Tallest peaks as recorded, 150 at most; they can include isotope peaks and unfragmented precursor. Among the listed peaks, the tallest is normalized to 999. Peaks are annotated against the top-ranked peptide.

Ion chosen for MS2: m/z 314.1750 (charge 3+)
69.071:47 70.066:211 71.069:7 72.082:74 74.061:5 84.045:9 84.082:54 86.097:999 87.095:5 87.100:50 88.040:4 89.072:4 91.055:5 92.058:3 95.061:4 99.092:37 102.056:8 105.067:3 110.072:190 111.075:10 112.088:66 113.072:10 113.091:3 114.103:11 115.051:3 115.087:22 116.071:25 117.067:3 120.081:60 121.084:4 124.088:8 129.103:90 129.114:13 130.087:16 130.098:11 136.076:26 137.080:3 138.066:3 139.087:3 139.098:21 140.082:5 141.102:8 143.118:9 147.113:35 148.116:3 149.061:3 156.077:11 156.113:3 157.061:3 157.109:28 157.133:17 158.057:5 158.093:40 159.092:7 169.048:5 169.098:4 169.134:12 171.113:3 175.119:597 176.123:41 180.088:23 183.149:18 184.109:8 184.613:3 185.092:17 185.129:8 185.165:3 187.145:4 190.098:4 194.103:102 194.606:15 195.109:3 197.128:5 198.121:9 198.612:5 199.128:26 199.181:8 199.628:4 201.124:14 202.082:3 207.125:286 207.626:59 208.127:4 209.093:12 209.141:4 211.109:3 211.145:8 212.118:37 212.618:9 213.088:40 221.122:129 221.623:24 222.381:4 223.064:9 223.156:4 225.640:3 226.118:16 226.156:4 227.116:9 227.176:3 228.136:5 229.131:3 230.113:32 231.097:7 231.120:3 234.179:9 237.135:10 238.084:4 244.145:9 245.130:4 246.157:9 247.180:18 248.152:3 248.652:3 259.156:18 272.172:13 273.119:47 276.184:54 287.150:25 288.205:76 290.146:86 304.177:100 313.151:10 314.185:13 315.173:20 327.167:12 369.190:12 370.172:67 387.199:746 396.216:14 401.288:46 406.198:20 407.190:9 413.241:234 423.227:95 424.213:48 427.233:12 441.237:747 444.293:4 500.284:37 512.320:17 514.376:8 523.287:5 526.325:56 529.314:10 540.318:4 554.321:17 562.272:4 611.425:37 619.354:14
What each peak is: 70.066 [imm P], 71.069 [imm P isotope], 86.097 [imm L/I], 87.100 [imm L/I isotope], 88.040 [imm D], 110.072 [imm H], 111.075 [imm H isotope], 112.088 [imm R-NH3], 113.091 [imm R-NH3 isotope], 120.081 [imm F], 121.084 [imm F isotope], 129.114 [a1], 157.109 [y1-H2O], 158.093 [y1-NH3], 175.119 [y1], 176.123 [y1 isotope], 183.149 [int. IP-CO], 185.092 [int. PD-CO], 194.103 [y3++], 194.606 [y3++ isotope], 195.109 [y3++ 2nd isotope], 211.145 [int. IP], 212.118 [b3-H2O++], 212.618 [b3-H2O++ isotope], 213.088 [int. PD], 221.122 [b3++], 221.623 [b3++ isotope], 273.119 [y2-NH3], 276.184 [a2], 287.150 [b2-NH3], 290.146 [y2], 304.177 [b2], 369.190 [y3-H2O], 370.172 [y3-NH3], 387.199 [y3], 413.241 [a3], 423.227 [b3-H2O], 424.213 [b3-NH3], 441.237 [b3], 500.284 [y4], 526.325 [a4], 554.321 [b4]
Candidate: RFHIPDR
Certainty: firm
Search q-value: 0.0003; Source protein: PRO11 (pro11, A0A8S8ZGG8); Organism: Sordaria macrospora; Residues the ladder does not order: R1-F2

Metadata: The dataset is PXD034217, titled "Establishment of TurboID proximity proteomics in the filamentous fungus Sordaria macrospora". Sample origin: Sordaria macrospora. Conditions of this sample: material: mycelium; medium: Sordaria Westergaard's medium with 50 nM biotin and 40 mg/L arginine; time: 4 days growth; treatment: biotin boost 10 µM, 30 min; extract: biotin affinity purification (Strep-Tactin). For digestion, trypsin was used. For these measurements the instrument was Q Exactive HF. Processing: isotope clusters collapsed and converted to charge 1; other peaks left as measured.